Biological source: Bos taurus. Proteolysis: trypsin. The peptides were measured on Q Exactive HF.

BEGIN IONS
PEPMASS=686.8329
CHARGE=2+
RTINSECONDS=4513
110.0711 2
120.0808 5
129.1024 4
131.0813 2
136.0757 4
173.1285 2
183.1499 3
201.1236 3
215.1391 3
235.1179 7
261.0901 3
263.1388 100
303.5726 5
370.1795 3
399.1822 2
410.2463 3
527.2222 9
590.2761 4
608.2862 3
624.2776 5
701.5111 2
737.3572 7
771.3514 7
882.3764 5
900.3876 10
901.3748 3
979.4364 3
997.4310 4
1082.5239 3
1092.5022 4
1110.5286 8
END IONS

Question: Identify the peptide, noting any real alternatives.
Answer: EMLPHYEPIPF (0.99)

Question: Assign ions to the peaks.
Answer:
imm H	110.0711
imm F	120.0808
imm Y	136.0757
internal PH	235.1179
b2	261.0901
y2	263.1388
internal PHYE	527.2222
b5-H2O	590.2761
b5	608.2862
internal PHYEP	624.2776
internal PHYEPI	737.3572
b6	771.3514
b7-H2O	882.3764
b7	900.3876
b8-H2O	979.4364
b9	1110.5286

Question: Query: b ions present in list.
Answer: b2, b5, b6, b7 and b9.